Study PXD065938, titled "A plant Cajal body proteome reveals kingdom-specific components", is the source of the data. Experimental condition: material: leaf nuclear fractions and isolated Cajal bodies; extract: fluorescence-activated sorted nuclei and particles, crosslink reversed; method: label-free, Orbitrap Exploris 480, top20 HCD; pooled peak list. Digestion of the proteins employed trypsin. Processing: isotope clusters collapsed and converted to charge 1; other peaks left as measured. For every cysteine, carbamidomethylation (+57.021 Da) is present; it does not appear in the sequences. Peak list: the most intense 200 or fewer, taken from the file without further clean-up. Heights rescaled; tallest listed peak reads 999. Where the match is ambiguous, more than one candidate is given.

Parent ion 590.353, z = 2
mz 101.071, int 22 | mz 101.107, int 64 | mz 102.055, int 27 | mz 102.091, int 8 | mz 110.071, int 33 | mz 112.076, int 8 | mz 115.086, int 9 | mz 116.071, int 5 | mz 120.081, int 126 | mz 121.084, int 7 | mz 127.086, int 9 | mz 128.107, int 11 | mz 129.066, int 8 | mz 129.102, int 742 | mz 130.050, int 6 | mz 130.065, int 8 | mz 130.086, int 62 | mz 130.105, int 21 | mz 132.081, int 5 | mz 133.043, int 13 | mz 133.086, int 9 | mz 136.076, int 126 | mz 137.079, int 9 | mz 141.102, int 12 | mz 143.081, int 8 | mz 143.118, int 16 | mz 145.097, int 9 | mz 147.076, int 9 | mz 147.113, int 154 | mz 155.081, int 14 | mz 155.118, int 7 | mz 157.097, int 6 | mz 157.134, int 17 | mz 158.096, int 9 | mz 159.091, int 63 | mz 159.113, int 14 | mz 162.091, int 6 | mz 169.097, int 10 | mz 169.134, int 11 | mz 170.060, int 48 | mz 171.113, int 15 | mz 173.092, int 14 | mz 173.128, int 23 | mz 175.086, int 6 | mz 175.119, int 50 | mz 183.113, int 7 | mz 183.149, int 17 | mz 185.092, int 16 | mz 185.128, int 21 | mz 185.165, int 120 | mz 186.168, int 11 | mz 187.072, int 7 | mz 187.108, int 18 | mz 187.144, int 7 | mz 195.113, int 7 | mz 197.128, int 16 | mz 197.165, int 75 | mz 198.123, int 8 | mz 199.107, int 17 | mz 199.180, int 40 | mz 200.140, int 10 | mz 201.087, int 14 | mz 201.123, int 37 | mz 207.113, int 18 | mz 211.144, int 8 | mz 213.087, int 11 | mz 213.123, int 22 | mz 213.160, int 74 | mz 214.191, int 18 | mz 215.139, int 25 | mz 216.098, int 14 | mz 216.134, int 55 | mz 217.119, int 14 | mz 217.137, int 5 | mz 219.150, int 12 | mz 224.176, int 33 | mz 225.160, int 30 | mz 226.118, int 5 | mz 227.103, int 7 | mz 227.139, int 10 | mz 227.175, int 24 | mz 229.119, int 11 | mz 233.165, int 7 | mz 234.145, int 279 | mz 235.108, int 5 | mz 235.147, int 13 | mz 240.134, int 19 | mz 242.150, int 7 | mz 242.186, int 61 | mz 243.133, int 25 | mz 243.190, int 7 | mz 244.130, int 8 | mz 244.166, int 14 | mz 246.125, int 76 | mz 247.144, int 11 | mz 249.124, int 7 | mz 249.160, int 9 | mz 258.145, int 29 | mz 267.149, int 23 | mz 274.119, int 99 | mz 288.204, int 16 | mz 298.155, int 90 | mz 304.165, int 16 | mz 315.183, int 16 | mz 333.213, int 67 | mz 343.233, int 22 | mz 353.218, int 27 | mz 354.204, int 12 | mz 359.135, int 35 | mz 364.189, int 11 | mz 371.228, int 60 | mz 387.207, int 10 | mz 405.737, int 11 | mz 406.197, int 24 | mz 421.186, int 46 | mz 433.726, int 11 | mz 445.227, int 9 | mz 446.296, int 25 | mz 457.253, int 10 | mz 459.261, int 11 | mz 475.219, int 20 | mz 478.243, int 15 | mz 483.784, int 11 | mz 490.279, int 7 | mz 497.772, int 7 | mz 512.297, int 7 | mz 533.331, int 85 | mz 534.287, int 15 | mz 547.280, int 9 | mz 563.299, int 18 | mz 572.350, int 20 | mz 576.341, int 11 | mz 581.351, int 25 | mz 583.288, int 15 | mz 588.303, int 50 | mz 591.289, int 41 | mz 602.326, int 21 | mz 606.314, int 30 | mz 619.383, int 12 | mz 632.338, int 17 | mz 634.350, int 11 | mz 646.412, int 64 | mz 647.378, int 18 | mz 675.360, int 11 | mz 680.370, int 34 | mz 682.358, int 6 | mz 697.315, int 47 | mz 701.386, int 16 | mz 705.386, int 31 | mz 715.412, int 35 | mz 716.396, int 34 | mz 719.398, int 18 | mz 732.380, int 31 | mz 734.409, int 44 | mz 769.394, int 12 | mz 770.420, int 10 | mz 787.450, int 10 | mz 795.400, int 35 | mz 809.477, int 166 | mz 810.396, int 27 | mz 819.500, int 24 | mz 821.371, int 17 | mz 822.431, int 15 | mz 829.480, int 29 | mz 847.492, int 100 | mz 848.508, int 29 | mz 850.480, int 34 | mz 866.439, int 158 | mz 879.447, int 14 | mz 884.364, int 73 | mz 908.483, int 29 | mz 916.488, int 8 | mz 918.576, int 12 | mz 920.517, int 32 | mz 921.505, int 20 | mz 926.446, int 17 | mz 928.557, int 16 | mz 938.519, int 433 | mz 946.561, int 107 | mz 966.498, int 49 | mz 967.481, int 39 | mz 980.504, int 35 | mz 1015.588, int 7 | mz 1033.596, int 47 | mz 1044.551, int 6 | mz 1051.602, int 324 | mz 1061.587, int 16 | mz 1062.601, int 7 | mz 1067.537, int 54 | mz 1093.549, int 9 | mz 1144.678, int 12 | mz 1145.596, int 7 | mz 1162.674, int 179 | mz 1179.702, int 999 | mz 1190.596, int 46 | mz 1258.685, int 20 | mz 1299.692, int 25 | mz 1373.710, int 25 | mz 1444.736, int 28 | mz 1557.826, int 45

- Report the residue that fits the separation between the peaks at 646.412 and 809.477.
  The spacing of 163.065 matches tyrosine (Y), whose residue mass is 163.063.

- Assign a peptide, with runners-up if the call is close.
  * KLEYLSLVSK: 99%

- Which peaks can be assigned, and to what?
  101.11 [a1]; 102.06 [Imm-E]; 129.10 [y1-H2O]; 130.09 [y1-NH3]; 136.08 [Imm-Y]; 137.08 [Imm-Y 13C]; 147.11 [y1]; 214.19 [a2]; 216.13 [y2-H2O]; 217.12 [y2-NH3]; 217.14 [y2-H2O 13C]; 224.18 [b2-H2O]; 225.16 [b2-NH3]; 234.15 [y2]; 235.15 [y2 13C]; 242.19 [b2]; 243.19 [b2 13C]; 315.18 [b5-H2O++]; 333.21 [y3]; 343.23 [a3]; 353.22 [b3-H2O]; 354.20 [b3-NH3]; 364.19 [internal-YLS]; 371.23 [b3]; 406.20 [internal-LEY]; 446.30 [y4]; 533.33 [y5]; 534.29 [b4]; 581.35 [parent-H2O++]; 619.38 [a5]; 646.41 [y6]; 647.38 [b5]; 716.40 [b6-H2O]; 734.41 [b6]; 809.48 [y7]; 819.50 [a7]; 829.48 [b7-H2O]; 847.49 [b7]; 920.52 [y8-H2O]; 928.56 [b8-H2O]; 938.52 [y8]; 946.56 [b8]; 1015.59 [b9-H2O]; 1033.60 [b9]; 1051.60 [y9]; 1179.70 [parent]

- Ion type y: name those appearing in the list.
  y1, y2, y3, y4, y5, y6, y7, y8 and y9.

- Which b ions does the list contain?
  b2, b3, b4, b5, b6, b7, b8 and b9.

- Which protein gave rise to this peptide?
  RNA helicase (LOC104221588, A0A1U7W9P5, Nicotiana sylvestris), residues 10 to 19 (shared; other genes: 3).

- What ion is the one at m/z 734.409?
  m/z 734.409, ion b6, the first 6 residues (KLEYLS), charge 1+.